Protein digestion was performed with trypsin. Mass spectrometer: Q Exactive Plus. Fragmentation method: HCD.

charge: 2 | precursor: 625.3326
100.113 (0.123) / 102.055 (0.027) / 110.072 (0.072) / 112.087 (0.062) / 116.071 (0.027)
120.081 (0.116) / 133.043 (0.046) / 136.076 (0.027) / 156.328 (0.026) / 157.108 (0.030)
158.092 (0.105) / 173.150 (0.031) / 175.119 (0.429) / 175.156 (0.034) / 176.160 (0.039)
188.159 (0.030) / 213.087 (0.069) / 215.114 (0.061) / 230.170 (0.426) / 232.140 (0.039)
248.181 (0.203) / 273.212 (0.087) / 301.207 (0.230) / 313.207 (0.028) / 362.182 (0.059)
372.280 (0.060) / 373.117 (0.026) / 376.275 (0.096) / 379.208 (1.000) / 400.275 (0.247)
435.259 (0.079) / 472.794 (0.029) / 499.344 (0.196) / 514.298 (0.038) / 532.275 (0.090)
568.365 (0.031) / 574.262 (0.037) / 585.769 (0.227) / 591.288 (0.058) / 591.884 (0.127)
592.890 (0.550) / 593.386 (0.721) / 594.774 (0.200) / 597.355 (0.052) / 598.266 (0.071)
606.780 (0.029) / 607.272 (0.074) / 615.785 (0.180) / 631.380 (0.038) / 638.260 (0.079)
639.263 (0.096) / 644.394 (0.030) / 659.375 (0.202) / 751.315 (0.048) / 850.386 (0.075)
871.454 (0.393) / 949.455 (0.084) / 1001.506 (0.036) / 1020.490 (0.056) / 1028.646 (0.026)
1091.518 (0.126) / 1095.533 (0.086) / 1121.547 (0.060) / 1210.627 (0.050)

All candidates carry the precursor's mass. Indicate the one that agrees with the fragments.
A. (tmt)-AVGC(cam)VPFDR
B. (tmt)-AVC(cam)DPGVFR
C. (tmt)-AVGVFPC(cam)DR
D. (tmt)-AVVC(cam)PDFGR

D fits best.

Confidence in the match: 0.99
Fragment assignments: 112.09 imm. R-NH3 | 120.08 imm. F | 133.04 imm. C(cam) | 157.11 y1-H2O | 158.09 y1-NH3 | 175.12 y1 | 213.09 internal-PD | 215.11 y2-NH3 | 230.17 intact tag | 232.14 y2 | 273.21 a1 | 301.21 b1 | 362.18 y3-NH3 | 372.28 a2 | 373.12 internal-C(cam)PD | 379.21 y3 | 400.28 b2 | 499.34 b3 | 574.26 y5-NH3 | 591.29 y5 | 631.38 a4 | 659.38 b4 | 751.32 y6 | 850.39 y7 | 871.45 b6 | 949.46 y8